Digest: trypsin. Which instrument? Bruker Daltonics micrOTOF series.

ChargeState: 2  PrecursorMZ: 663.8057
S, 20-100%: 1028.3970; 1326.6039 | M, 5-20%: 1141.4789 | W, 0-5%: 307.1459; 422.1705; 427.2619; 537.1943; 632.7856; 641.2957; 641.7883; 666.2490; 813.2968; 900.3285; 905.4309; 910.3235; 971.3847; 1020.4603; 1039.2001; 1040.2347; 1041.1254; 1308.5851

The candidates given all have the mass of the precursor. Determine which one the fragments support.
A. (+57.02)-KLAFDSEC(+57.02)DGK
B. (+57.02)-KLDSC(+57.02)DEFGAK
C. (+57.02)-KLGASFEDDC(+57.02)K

The answer is C.

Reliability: good
Annotated peaks:
- 307.1459: y2
- 422.1705: y3
- 427.2619: b4
- 537.1943: y4
- 666.2490: y5
- 813.2968: y6
- 900.3285: y7
- 905.4309: b8
- 971.3847: y8
- 1020.4603: b9
- 1028.3970: y9
- 1141.4789: y10
- 1326.6039: prec